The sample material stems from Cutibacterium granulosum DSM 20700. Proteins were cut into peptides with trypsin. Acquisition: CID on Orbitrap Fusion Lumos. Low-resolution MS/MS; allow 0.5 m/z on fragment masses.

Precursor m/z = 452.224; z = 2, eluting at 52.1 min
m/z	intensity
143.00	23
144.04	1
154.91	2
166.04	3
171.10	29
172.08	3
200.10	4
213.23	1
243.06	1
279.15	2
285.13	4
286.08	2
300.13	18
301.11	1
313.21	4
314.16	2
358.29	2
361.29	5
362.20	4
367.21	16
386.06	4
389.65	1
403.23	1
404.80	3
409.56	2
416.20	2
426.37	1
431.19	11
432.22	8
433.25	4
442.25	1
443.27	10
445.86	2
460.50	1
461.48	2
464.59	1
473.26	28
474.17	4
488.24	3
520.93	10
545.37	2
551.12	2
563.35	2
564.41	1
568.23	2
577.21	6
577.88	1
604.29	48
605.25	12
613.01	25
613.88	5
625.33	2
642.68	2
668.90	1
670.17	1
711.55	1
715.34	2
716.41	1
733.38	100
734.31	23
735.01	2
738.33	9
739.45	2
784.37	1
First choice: GIEMGHIF
Confidence: firm
Mods: none
Chemical formula: C41H62N10O11S
Calculated monoisotopic mass: 902.4320 Da
From protein: Proline--tRNA ligase (proS, U1F940)
Position in protein: 424-431
Taxon: Cutibacterium granulosum
Observed mass: 902.433 Da
Fragment assignments:
m/z 143.00: a2
m/z 166.04: y1
m/z 171.10: b2
m/z 300.13: b3
m/z 367.21: y6^2
m/z 431.19: b4
m/z 443.27: parent-H2O^2
m/z 473.26: y4
m/z 474.17: y4 iso1
m/z 488.24: b5
m/z 604.29: y5
m/z 605.25: y5 iso1
m/z 733.38: y6
m/z 734.31: y6 iso1
m/z 738.33: b7
m/z 739.45: b7 iso1